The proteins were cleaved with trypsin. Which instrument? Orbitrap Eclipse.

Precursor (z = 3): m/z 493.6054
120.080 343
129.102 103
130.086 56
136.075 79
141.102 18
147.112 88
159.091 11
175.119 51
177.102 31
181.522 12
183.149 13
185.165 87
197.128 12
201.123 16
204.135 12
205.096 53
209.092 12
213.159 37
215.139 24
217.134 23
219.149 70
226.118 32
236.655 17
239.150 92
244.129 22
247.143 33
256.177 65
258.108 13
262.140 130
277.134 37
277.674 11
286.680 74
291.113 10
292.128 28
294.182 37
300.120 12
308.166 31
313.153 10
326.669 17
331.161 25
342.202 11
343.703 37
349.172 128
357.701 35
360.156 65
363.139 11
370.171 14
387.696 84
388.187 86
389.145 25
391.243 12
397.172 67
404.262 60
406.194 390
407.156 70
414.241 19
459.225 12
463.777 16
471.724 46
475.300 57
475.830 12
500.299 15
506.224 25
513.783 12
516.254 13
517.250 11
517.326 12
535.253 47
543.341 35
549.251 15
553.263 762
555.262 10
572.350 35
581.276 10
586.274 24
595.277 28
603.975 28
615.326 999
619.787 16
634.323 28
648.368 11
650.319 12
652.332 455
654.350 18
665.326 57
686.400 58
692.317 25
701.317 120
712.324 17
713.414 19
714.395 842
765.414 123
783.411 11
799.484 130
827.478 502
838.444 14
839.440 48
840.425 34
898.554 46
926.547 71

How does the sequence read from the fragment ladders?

With m/z 493.6054 and charge 3+, the precursor has a neutral mass of 1477.794 Da.

The y-ion series, read from the C-terminus, with a start of 19.018 (water plus a proton):
y1 147.112: +128.094 = K
y2 262.140: +115.028 = D
y3 349.172: +87.032 = S
y4 406.194: +57.022 = G
y5 553.263: +147.069 = F
y6 652.332: +99.069 = V
y7 765.414: +113.082 = L/I
From: last y ion; to: whole peptide (MH+); difference: 713.39 = a gap of unknown composition

From the N-terminus, the b series, with one proton (1.007) as its origin:
b2 256.177: +255.170 = tentatively R + V, order unknown
b4 500.299: +244.122 = tentatively F + P, or L/I + M, order unknown
b5 615.326: +115.027 = D
b6 714.395: +99.069 = V
b7 827.478: +113.083 = L/I
b8 926.547: +99.069 = V

Combined: [255.170][244.122]DVLVFGSDK. These steps give only the mass of each gap. L is written for L/I.

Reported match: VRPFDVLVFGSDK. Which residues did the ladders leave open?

255.170: VR, 255.170 by calculation
244.122: PF, 244.121 by calculation
Total: 1477.793 Da calculated, 1477.794 Da from the precursor.

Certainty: 99%
Assigned peaks: 147.112 (y_1), 262.140 (y_2), 349.172 (y_3), 406.194 (y_4), 553.263 (y_5), 277.134 (y_5(2+)), 652.332 (y_6), 326.669 (y_6(2+)), 765.414 (y_7), 256.177 (b_2), 500.299 (b_4), 615.326 (b_5), 308.166 (b_5(2+)), 714.395 (b_6), 357.701 (b_6(2+)), 827.478 (b_7), 414.241 (b_7(2+)), 926.547 (b_8), 463.777 (b_8(2+)), 129.102 (y_1-18), 130.086 (y_1-17), 244.129 (y_2-18), 331.161 (y_3-18), 388.187 (y_4-18), 535.253 (y_5-18), 634.323 (y_6-18), 239.150 (b_2-17), 120.080 (b_2-17(2+)), 686.400 (a_6), 799.484 (a_7), 898.554 (a_8), 177.102 (FG-28 internal), 185.165 (VL-28 internal), 205.096 (FG internal), 213.159 (VL internal), 219.149 (VF-28 internal), 247.143 (VF internal), 292.128 (FGS internal), 360.156 (PFD internal), 407.156 (FGSD internal), 459.225 (PFDV internal), 516.254 (RPFD internal)